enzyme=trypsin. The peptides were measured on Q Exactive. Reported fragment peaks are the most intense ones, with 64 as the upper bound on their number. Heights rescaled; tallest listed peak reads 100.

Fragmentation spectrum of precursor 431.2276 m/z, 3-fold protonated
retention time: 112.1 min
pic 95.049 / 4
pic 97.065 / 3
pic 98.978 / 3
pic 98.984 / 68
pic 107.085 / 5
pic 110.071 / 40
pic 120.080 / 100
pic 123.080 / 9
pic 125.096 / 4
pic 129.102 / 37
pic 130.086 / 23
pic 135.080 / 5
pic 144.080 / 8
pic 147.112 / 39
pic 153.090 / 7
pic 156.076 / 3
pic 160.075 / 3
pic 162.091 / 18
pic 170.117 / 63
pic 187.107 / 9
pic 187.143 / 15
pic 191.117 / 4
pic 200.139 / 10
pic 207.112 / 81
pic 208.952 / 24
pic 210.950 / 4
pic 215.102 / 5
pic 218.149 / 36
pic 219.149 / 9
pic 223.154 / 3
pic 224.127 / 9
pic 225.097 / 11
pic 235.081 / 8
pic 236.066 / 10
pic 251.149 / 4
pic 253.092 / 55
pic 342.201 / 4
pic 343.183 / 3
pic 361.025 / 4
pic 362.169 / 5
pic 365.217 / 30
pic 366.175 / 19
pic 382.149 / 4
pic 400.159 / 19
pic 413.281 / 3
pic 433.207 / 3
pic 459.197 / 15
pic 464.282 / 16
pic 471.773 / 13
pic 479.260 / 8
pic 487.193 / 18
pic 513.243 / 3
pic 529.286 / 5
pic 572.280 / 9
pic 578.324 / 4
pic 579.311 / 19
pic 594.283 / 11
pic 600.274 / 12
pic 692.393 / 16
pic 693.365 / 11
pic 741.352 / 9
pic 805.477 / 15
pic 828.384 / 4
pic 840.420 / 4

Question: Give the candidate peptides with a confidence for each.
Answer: SFDHLIDVFAK (99%)

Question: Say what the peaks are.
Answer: 147.112 [y1], 218.149 [y2], 365.217 [y3], 464.282 [y4], 579.311 [y5], 692.393 [y6], 805.477 [y7], 471.773 [y8++], 529.286 [y9++], 487.193 [b4], 600.274 [b5], 828.384 [b7], 129.102 [y1-H2O], 130.086 [y1-NH3], 200.139 [y2-H2O], 207.112 [a2], 459.197 [a4], 572.280 [a5], 187.107 [internal-DV-CO], 215.102 [internal-DV], 223.154 [internal-HL-CO], 225.097 [internal-DH-CO], 251.149 [internal-HL], 253.092 [internal-DH], 342.201 [internal-LID], 362.169 [internal-DVF], 366.175 [internal-DHL], 400.159 [internal-FDH], 433.207 [internal-DVFA], 479.260 [internal-DHLI], 513.243 [internal-FDHL], 110.071 [imm(H)], 120.080 [imm(F)]

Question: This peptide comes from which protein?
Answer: Annexin (MEDL_29167, A0A8S3S307), residues 201 to 211.

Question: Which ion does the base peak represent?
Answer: It is imm(F) at m/z 120.080: the immonium ion of phenylalanine.

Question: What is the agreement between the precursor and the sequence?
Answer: The m/z calculates to 431.2276, so the error is +0.1 ppm.

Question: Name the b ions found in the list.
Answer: b4, b5 and b7.